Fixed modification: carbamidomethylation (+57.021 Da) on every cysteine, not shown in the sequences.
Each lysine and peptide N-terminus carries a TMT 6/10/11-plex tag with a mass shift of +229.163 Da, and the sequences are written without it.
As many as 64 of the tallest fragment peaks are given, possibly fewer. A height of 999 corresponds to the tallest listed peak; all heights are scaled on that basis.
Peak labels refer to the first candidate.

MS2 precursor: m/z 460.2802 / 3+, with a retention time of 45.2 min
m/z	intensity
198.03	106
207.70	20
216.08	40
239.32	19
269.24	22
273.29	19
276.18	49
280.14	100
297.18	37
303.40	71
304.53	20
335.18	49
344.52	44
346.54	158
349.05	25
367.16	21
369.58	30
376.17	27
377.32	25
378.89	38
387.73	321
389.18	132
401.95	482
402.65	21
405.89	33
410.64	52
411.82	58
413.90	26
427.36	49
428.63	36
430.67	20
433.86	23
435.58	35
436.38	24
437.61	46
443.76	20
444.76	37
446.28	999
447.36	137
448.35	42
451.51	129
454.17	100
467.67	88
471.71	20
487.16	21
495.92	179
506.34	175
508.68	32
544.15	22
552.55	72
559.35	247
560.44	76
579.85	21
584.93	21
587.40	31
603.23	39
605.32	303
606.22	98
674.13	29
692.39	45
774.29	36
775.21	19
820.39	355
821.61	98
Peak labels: y2 at 276.18, y3 at 389.18, y4 at 446.28, y5 at 559.35, y5(2+) at 280.14, y7(2+) at 387.73, b2 at 506.34, b3 at 605.32, b4 at 692.39, b5 at 820.39, b6(2+) at 467.67, b7(2+) at 495.92, b3-H2O at 587.40, b5-H2O(2+) at 401.95, prec-H2O(3+) at 454.17, y4 iso1 at 447.36, y5 iso1 at 560.44, b3 iso1 at 606.22
Best hit: YIVSQLGLTR [high, 99%]
Chemical formula: C60[13C]4H108N15[15N]O17 | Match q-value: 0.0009 | From protein: Microtubule-associated serine/threonine-protein kinase 2 (MAST2, Q6P0Q8) | Protein's organism: Homo sapiens | Neutral mass: 1377.819 Da

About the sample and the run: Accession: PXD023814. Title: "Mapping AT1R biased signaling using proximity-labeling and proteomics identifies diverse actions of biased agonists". Species: Homo sapiens. Recorded for this sample: material: cells (streptavidin-enriched proximity-labeled proteins); genotype: doxycycline-inducible AT1R-APEX overexpression; extract: biotin-streptavidin enrichment; method: TMT multiplexed labeling, Orbitrap. Proteins were cut into peptides with trypsin. Fragmentation technique: CID. Fragment m/z values are accurate only to about 0.5.